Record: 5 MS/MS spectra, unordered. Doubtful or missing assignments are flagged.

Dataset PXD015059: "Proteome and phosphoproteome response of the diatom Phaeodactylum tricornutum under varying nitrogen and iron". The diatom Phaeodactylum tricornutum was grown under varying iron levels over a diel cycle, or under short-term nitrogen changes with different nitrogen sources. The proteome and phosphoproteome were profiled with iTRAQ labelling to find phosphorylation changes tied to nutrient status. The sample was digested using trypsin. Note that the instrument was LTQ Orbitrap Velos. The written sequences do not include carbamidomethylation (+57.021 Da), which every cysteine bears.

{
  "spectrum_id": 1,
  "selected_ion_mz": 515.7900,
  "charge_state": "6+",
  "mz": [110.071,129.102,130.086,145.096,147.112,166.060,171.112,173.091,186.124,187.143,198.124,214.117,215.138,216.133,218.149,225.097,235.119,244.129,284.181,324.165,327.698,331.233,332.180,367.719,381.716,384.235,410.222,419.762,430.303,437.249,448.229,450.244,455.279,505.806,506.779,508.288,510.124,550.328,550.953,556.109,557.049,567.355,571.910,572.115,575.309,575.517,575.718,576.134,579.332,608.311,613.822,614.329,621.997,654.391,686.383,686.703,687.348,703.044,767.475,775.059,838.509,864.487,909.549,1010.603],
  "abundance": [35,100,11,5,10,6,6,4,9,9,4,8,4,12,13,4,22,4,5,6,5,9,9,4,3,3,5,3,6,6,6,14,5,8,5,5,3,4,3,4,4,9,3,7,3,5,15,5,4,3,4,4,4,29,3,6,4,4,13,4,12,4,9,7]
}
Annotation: 129.102 is y1-H2O | 110.071 is imm H | 654.391 is y6 | 235.119 is PH internal | 450.244 is b4 | 767.475 is y7 | 218.149 is y2 | 216.133 is b2 | 838.509 is y8 | 130.086 is y1-NH3 | 147.112 is y1 | 909.549 is y9 | 331.233 is y3 | 187.143 is TI-CO internal | 186.124 is GK internal | 332.180 is b6 2+ | 567.355 is y5 | 214.117 is VN internal | 505.806 is y10 2+ | 1010.603 is y10 | 324.165 is SHV internal | 430.303 is y4 | 448.229 is PHVN internal | 437.249 is ISHV internal | 171.112 is IG internal | 327.698 is y6 2+ | 508.288 is b10-H2O 2+ | 455.279 is y9 2+ | 145.096 is TA-CO internal | 284.181 is y5 2+ | 410.222 is b8 2+ | 550.328 is y5-NH3 | 225.097 is SH internal | 215.138 is TI internal | 244.129 is TAA internal | 614.329 is b12 2+ | 198.124 is b2-H2O | 173.091 is TA internal | 384.235 is y7 2+ | 419.762 is y8 2+ | 381.716 is b7 2+
Shortlist:
1. SKPHVNVGTIGHVDHGKTTLTAAISHVLAK isolated at M+1: 0.99
PTMs: none
Matched intensity: 81%
Residues the ladder does not order: S1-K2, P3-H4, V5-N6, T9-H12, V13-L20

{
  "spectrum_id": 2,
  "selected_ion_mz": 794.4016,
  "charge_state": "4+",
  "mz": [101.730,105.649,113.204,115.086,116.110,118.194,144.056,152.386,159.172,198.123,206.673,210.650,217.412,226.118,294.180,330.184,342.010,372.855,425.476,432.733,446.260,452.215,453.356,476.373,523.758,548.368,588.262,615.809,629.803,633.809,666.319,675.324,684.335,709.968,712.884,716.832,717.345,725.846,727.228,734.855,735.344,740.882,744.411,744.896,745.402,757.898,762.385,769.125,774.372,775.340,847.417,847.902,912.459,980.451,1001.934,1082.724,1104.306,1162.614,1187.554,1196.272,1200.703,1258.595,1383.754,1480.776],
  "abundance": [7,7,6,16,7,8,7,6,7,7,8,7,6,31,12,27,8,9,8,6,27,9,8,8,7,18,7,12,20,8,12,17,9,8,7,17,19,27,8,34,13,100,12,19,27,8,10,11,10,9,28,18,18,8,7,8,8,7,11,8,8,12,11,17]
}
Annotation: 740.882 is y13 2+ | 734.855 is b13 2+ | 847.417 is b15 2+ | 725.846 is b13-H2O 2+ | 446.260 is y4 | 912.459 is y8 | 675.324 is b12-H2O 2+ | 1480.776 is y13 | 294.180 is PPV internal | 774.372 is b14-H2O 2+ | 684.335 is b12 2+ | 633.809 is b11 2+ | 523.758 is b9-H2O 2+
Shortlist:
1. HHKQETTTTTTTTPQPPVFQTTTYPTTK isolated at M+1: 0.60
2. other: 0.40

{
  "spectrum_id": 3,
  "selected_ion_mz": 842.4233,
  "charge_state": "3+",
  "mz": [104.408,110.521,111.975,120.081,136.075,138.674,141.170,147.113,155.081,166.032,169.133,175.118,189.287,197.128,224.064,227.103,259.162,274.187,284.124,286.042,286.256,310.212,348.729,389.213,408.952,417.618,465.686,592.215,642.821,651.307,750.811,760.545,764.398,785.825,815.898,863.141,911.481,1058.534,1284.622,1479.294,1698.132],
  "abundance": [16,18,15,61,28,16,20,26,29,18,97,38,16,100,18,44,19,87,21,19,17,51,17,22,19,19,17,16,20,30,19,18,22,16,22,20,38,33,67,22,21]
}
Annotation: 274.187 is y2 | 1284.622 is y10 | 120.081 is imm F | 175.118 is y1 | 1058.534 is y8 | 651.307 is y5 | 764.398 is y6 | 389.213 is y3 | 284.124 is GPE internal | 642.821 is y10 2+
Shortlist:
1. STGIADTVLVGPEPEFFLFDDVR isolated at M+1: 0.90
PTMs: none
Matched intensity: 33%
Residues the ladder does not order: S1-E13, P14-E15, F19-D20

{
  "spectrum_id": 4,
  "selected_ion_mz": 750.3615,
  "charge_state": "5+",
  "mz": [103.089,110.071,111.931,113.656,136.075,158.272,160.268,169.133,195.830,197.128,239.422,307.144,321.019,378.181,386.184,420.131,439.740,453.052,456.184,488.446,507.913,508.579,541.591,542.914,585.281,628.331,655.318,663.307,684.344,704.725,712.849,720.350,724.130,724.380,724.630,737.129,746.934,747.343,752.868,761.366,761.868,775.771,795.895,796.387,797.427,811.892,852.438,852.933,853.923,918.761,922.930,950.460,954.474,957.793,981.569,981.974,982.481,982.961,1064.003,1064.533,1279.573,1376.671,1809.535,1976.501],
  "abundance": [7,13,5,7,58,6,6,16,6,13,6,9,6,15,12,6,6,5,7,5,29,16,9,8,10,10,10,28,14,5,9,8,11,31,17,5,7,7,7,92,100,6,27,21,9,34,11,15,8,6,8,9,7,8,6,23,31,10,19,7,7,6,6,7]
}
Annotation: 761.868 is y13 2+ isotope | 761.366 is y13 2+ | 136.075 is imm Y | 811.892 is y14 2+ | 982.481 is b18 2+ isotope | 507.913 is y13 3+ | 663.307 is y11 2+ | 981.974 is b18 2+ | 796.387 is b14 2+ | 169.133 is PV-CO internal | 852.933 is b15 2+ | 378.181 is y3 | 684.344 is b6 | 197.128 is PV internal | 110.071 is imm H | 386.184 is b3 | 585.281 is b5 | 655.318 is b11 2+ | 628.331 is y5 | 797.427 is b7 | 541.591 is y14 3+ | 307.144 is y2 | 712.849 is y12 2+ | 752.868 is y13-NH3 2+
Shortlist:
1. TFHAQVIIM[Oxidation]N[Deamidated]HPGQISNGYTPVLDCHTAHIACK: 0.50
2. TFHAQVIIMN[Deamidated]HP[Oxidation]GQISNGYTPVLDCHTAHIACK: 0.15
3. TFHAQVIIM[Oxidation]NHPGQISN[Deamidated]GYTPVLDCHTAHIACK: 0.15
4. TFHAQVIIM[Oxidation]NHPGQ[Deamidated]ISNGYTPVLDCHTAHIACK: 0.05
5. other: 0.15
Too few site-determining ions to place the modification firmly.

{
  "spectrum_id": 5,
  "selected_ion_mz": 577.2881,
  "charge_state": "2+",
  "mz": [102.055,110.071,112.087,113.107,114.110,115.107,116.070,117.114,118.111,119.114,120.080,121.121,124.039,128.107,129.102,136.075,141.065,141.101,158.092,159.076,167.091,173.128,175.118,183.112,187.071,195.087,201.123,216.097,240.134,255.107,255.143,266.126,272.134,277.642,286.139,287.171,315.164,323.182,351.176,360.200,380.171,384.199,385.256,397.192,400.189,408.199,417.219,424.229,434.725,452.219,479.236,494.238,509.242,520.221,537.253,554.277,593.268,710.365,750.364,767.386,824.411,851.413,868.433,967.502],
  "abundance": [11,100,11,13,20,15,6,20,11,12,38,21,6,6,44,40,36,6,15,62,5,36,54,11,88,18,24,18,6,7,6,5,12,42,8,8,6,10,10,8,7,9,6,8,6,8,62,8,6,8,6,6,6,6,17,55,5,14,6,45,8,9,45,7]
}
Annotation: 110.071 is imm H | 187.071 is b2 | 159.076 is a2 | 417.219 is y4 | 554.277 is y5 | 175.118 is y1 | 868.433 is y9 | 767.386 is y8 | 173.128 is VT-CO internal | 201.123 is VT internal | 195.087 is HG internal | 216.097 is TGG internal | 537.253 is y5-NH3 | 158.092 is y1-NH3 | 710.365 is y7 | 272.134 is y2-NH3 | 102.055 is imm E | 183.112 is VT-H2O internal | 112.087 is imm R-NH3 | 351.176 is GGVH internal | 851.413 is y9-NH3 | 384.199 is y8 2+ | 360.200 is y3 | 286.139 is b3 | 967.502 is y10 | 434.725 is y9 2+ | 750.364 is y8-NH3 | 315.164 is VTGG internal | 400.189 is y4-NH3 | 266.126 is HGA internal | 167.091 is HG-CO internal
Shortlist:
1. GEVTGGVHGANR: 0.99
PTMs: none
Matched intensity: 63%
Residues the ladder does not order: G1-E2, G6-V7, A10-N11